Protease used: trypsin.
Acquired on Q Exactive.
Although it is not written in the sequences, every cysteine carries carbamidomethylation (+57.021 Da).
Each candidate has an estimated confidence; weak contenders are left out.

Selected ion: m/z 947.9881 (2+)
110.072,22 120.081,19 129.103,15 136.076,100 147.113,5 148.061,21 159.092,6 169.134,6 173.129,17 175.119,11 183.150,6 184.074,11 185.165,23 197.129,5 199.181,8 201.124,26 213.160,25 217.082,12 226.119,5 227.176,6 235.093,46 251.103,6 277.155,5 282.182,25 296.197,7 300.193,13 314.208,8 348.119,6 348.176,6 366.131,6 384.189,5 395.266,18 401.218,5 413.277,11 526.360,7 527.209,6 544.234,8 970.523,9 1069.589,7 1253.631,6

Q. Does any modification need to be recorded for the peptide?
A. Nope.

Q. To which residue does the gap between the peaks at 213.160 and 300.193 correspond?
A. The spacing comes out at 87.033. That corresponds to serine (S), residue mass 87.032.

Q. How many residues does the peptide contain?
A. 17 amino acid residues.

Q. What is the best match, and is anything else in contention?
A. VLSIINSENVDSYLLSE (prob. 0.99)

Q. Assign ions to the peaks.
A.
- imm. Y, 136.076
- y1, 148.061
- int LS-CO, 173.129
- a2, 185.165
- int II-CO, 199.181
- int LS, 201.124
- b2, 213.160
- y2-H2O, 217.082
- int II, 227.176
- y2, 235.093
- int SY, 251.103
- int YL, 277.155
- b3-H2O, 282.182
- int LSI-H2O, 296.197
- b3, 300.193
- int LSI, 314.208
- int DSY-H2O, 348.119
- y3, 348.176
- int DSY, 366.131
- b4-H2O, 395.266
- b4, 413.277
- b5, 526.360
- b9, 970.523
- b10, 1069.589
- b12-H2O, 1253.631